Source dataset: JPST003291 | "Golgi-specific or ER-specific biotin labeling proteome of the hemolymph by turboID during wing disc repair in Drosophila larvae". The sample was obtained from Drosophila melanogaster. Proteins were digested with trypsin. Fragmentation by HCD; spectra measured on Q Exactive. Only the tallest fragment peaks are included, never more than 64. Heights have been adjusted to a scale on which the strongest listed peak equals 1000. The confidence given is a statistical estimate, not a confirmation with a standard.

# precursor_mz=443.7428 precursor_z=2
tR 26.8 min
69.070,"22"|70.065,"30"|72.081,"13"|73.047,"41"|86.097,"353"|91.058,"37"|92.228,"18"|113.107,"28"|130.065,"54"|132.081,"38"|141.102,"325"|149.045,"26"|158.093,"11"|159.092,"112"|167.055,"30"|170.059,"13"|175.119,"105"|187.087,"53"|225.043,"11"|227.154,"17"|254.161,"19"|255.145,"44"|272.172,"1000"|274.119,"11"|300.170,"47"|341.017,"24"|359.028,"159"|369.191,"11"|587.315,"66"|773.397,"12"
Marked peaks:
  175.119 y1 +R
  272.172 y2 +P
  587.315 y5 +SID
  773.397 y6 +W
  300.170 b2 +IW
  158.093 y1-NH3
  254.161 y2-H2O
  255.145 y2-NH3
  369.191 b3-H2O
  274.119 int WS
  70.065 imm P
  86.097 imm L/I
  159.092 imm W
Proposed peptides:
1. IWSIDPR, probability 98%
Chemical formula: C41H63N11O11
Calculated monoisotopic mass: 885.4709 Da
Share of listed intensity explained: 67%
Bonds covered: 4 of 6
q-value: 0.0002
From protein: Phenoloxidase-activating factor 2 (Sph35, Q86PE8)
Protein positions: 396-402
Protein's organism: Drosophila melanogaster
Stretches of unproven order: S3-D5